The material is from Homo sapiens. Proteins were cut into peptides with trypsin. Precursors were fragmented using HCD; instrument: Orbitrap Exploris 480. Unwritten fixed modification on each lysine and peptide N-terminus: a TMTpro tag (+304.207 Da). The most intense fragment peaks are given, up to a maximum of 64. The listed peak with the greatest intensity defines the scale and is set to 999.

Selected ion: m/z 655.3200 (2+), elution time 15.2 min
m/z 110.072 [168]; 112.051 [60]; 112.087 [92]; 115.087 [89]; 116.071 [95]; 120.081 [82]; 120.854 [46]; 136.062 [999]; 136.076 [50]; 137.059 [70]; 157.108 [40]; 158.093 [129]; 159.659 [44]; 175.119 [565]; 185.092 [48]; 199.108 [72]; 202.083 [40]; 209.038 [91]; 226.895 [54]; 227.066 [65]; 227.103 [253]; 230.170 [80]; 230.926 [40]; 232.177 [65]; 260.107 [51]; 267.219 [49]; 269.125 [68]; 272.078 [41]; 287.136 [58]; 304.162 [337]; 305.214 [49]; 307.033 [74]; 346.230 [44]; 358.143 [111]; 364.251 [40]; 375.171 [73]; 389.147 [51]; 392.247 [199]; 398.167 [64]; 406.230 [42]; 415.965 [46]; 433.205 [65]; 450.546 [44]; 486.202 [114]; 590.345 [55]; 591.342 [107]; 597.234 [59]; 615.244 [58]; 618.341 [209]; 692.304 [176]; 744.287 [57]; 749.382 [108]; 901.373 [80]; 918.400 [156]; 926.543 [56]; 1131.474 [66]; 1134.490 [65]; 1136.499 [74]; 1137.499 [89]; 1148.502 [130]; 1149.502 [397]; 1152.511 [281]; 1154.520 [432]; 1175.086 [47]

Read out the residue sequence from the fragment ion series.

The precursor has m/z 655.3200 and charge 2+, which gives a neutral mass of 1308.625 Da.

y-ion ladder, read starting at the C-terminus, from H2O plus a proton (19.018):
y1 175.119: +156.101 = R
y2 304.162: +129.043 = E
y3 433.205: +129.043 = E
y5 692.304: +259.099 = a gap that could be C + R, or M + Q
y7 918.400: +226.096 = a gap that could be E + P
Taking the last y ion from MH+ leaves 391.23 = S with the terminal +304.21

With a proton (1.007) as the starting point, the b ladder from the N-terminus reads:
b1 392.247: +391.240 = S with the terminal +304.21
b3 618.341: +226.094 = a gap that could be E + P
b4 749.382: +131.041 = M

Joining the ladders at b 749.382 and y 433.205: 128.05 = Q

Sequence with mass gaps: S<226.094>MQEER.

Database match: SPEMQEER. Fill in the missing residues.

The gap of 226.094 is PE, calculated 226.095.
Whole peptide: calculated 1308.630 Da, measured 1308.625.

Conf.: near certain
Annotation:
| m/z | ion |
|---|---|
| 112.087 | immonium R-17 |
| 157.108 | y1-18 |
| 158.093 | y1-17 |
| 175.119 | y1 |
| 287.136 | y2-17 |
| 304.162 | y2 |
| 305.214 | whole tag |
| 358.143 | int. PEM |
| 364.251 | a1 |
| 389.147 | int. EMQ |
| 392.247 | b1 |
| 433.205 | y3 |
| 486.202 | int. PEMQ |
| 590.345 | a3 |
| 615.244 | int. PEMQE |
| 618.341 | b3 |
| 692.304 | y5 |
| 744.287 | int. PEMQEE |
| 749.382 | b4 |
| 901.373 | y7-17 |
| 918.400 | y7 |